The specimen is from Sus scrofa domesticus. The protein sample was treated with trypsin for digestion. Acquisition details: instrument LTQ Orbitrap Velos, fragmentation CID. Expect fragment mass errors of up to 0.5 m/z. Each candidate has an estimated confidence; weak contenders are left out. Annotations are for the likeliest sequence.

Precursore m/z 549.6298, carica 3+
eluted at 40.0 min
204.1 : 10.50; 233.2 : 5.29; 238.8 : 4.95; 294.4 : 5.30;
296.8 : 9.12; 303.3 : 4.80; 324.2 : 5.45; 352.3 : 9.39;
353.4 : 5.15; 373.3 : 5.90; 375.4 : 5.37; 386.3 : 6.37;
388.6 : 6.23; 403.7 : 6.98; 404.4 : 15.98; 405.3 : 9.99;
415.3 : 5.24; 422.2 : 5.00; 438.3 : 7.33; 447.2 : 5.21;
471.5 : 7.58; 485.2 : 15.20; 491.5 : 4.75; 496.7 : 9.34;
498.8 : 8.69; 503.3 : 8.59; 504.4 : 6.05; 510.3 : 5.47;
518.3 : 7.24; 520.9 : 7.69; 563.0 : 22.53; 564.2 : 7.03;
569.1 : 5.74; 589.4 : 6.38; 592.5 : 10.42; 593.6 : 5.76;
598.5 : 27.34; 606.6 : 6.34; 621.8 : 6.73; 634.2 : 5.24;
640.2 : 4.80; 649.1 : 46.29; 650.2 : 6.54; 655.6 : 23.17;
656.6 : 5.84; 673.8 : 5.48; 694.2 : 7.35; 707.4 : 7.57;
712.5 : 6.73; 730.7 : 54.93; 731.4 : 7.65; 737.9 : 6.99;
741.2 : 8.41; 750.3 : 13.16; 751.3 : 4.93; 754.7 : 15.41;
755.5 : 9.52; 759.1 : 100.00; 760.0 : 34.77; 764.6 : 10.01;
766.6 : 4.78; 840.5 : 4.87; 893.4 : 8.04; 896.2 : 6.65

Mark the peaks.
655.6: b6; 404.4: y4; 754.7: b7; 485.2: b4; 204.1: y2; 764.6: y7; 496.7: y9^2+; 503.3: y5; 893.4: y8; 386.3: y4-H2O; 656.6: b6 iso1; 303.3: y3

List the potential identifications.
{"KDQIGLVENM[+15.9949]VTVGK": "99%"}

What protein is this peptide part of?
Adenosine 5'-monophosphoramidase HINT3 (HINT3, A0A8D0JUM2), residues 101 to 115.